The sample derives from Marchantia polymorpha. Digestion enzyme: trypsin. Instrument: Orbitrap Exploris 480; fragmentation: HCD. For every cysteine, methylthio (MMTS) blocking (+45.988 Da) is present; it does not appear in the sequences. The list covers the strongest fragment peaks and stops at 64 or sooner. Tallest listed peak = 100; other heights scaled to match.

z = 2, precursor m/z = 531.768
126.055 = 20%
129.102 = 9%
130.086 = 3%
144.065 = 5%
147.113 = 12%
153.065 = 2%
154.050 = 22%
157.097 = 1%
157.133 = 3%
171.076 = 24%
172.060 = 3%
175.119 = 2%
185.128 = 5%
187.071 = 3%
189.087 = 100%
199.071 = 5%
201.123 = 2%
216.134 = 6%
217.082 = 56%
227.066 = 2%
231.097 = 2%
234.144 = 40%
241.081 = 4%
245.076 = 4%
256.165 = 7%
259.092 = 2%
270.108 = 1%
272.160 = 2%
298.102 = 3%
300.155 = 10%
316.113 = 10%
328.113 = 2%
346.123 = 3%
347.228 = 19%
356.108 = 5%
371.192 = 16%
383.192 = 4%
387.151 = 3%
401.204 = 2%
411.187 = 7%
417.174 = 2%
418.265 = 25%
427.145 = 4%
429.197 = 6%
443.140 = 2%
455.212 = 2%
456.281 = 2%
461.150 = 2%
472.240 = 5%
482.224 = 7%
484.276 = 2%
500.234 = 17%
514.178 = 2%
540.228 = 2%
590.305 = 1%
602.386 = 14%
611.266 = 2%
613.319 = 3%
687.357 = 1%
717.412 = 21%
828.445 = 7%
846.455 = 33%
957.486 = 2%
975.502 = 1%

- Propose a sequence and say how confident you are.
  SEEDALAISK
How sure: 99%

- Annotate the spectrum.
  a2 (189.087); b2 (217.082); y2 (234.144); y8 (846.455); y4 (418.265); y7 (717.412); y3 (347.228); internal DALA (371.192); y6 (602.386); y1 (147.113); internal EDA (316.113); internal DAL (300.155); y1-H2O (129.102); y8-H2O (828.445); internal ALA (256.165); internal EDAL (429.197); y2-H2O (216.134); internal AL (185.128); b2-H2O (199.071); internal EE-H2O (241.081); internal ED (245.076); y1-NH3 (130.086); internal EDA-H2O (298.102); internal AL-CO (157.133); b3 (346.123); internal DA (187.071); b3-H2O (328.113); internal AIS (272.160); b5-H2O (514.178); internal EE-CO (231.097); y9-H2O (957.486); internal IS (201.123); internal ED-H2O (227.066); b4-H2O (443.140); internal EE (259.092); b4 (461.150); y9 (975.502)

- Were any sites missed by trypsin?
  There are none.